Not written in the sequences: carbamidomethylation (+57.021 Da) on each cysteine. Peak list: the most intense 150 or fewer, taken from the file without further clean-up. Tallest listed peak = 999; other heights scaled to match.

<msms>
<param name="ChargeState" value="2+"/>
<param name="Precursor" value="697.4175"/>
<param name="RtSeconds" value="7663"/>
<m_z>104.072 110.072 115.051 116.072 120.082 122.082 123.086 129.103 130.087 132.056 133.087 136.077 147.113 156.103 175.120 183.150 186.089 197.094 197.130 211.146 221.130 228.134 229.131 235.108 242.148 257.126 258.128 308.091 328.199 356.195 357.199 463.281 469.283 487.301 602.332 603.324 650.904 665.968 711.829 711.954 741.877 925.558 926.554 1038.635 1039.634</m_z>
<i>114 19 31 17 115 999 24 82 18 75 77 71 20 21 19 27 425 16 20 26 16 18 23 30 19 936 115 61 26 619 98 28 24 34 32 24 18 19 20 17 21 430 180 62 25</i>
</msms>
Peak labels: y1+ 175.120, y4+ 487.301, y5+ 602.332, y8+ 925.558, y8++ 463.281, y9+ 1038.635, b1+ 115.051, b2+ 186.089, b3+ 257.126, b4+ 356.195, b5+ 469.283, a3+ 229.131, a4+ 328.199, int(IP-CO) 183.150, int(IP) 211.146, b3+ 13C 258.128, b4+ 13C 357.199, y8+ 13C 926.554, y9+ 13C 1039.634
Top hit: (carb)-AAAVIPLLDLAQR - 90%
Calculated monoisotopic mass: 1392.8089 Da; Precursor error: +8.3 ppm; Share of listed intensity explained: 62%; Bond coverage: 8 of 12; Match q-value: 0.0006; Precursor neutral mass: 1392.820 Da

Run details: Species listed for the study: Ixodes scapularis and Oryctolagus cuniculus. The peptides result from digestion with trypsin. The instrument was Q Exactive HF.